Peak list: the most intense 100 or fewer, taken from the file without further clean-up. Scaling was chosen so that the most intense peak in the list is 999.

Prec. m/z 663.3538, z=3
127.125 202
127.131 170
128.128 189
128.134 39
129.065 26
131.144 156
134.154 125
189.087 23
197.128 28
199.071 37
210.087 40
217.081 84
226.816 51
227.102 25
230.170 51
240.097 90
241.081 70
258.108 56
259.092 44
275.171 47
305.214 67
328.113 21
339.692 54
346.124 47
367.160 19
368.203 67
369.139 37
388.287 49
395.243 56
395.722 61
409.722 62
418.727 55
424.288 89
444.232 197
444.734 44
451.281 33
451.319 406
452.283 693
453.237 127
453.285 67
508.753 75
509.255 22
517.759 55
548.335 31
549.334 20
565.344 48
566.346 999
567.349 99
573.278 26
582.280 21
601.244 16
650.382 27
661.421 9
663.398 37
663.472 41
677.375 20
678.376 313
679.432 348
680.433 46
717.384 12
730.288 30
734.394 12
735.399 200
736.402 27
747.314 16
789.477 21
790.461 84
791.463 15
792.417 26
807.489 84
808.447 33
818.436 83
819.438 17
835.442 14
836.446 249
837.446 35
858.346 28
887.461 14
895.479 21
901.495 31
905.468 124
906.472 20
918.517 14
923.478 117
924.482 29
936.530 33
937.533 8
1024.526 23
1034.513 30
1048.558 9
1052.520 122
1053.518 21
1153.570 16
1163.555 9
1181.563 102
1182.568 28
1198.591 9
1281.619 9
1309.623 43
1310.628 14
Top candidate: (+304.21)-FPEGTSEEQIDK(+304.21)
Probability: 0.99
Modifications: a TMTpro tag on the N-terminus and a TMTpro tag on K12
Elemental formula: C75[13C]14H140N16[15N]4O30
Calculated monoisotopic mass: 1987.0395 Da
Share of listed intensity explained: 80%
Precursor neutral mass: 1987.040 Da
Order taken from the database: P2-E3
Labelled peaks:
mz,ion
127.13,reporter ion
127.13,reporter ion
128.13,reporter ion
128.13,reporter ion
131.14,reporter ion
134.15,reporter ion
189.09,internal TS
199.07,internal SE-H2O
217.08,internal SE
227.10,internal PE
240.10,internal EQ-H2O
241.08,internal EE-H2O
258.11,internal EQ
259.09,internal EE
305.21,cleaved tag
328.11,internal SEE-H2O
346.12,internal SEE
395.24,y4-H2O²⁺
424.29,a1
451.32,y1
452.28,b1
453.29,b1 isotope
548.34,y2-H2O
549.33,y2-H2O isotope
566.35,y2
567.35,y2 isotope
601.24,internal PEGTSE
650.38,a3
661.42,y3-H2O
678.38,b3
679.43,y3
680.43,y3 isotope
717.38,b4-H2O
735.40,b4
736.40,b4 isotope
789.48,y4-H2O
790.46,y4-NH3
791.46,y4-NH3 isotope
807.49,y4
808.45,a5
818.44,b5-H2O
819.44,b5-H2O isotope
836.45,b5
837.45,b5 isotope
895.48,a6
905.47,b6-H2O
906.47,b6-H2O isotope
918.52,y5-H2O
923.48,b6
924.48,b6 isotope
936.53,y5
937.53,y5 isotope
1024.53,a7
1034.51,b7-H2O
1052.52,b7
1053.52,b7 isotope
1153.57,a8
1163.56,b8-H2O
1181.56,b8
1182.57,b8 isotope
1281.62,a9
1309.62,b9
1310.63,b9 isotope

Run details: Proteolysis: trypsin. Acquisition was done on Orbitrap Fusion Lumos.